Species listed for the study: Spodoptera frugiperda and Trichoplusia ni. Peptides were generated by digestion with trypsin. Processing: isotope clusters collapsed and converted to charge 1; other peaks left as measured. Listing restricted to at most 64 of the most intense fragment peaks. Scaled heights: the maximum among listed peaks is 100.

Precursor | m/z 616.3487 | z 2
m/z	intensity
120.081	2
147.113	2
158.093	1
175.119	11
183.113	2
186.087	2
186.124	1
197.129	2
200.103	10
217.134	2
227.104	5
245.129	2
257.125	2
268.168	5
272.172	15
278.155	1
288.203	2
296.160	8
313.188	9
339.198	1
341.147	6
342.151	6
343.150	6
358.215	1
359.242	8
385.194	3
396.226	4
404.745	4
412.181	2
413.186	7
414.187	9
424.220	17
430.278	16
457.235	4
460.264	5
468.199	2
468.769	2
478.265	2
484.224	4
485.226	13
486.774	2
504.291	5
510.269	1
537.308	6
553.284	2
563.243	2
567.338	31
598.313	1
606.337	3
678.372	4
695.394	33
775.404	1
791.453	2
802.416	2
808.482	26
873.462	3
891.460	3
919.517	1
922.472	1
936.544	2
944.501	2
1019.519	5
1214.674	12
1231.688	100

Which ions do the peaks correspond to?
175.119 (y1 +R); 288.203 (y2 +L); 359.242 (y3 +A); 430.278 (y4 +A); 567.338 (y5 +H); 695.394 (y6 +Q); 808.482 (y7 +L); 404.745 (y7^2+); 936.544 (y8 +Q); 468.769 (y8^2+); 504.291 (y9^2+ +A); 296.160 (b3 +[Gln->pyro-Glu]-QLA); 424.220 (b4 +Q); 537.308 (b5 +L); 802.416 (b7 +QH); 873.462 (b8 +A); 944.501 (b9 +A); 158.093 (y1-NH3); 678.372 (y6-NH3); 791.453 (y7-NH3); 396.226 (y7-NH3^2+); 919.517 (y8-NH3); 460.264 (y8-NH3^2+); 278.155 (b3-H2O); 197.129 (a2); 268.168 (a3); 1231.688 (p); 200.103 (internal-AQ); 313.188 (internal-LAQ)

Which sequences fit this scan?
[Gln->pyro-Glu]-QLAQLQHAALR
Confidence in the match: 99%

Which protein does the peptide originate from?
TATA element modulatory factor (LOC113498367, A0A7E5W0R4, Trichoplusia ni), residues 874 to 884.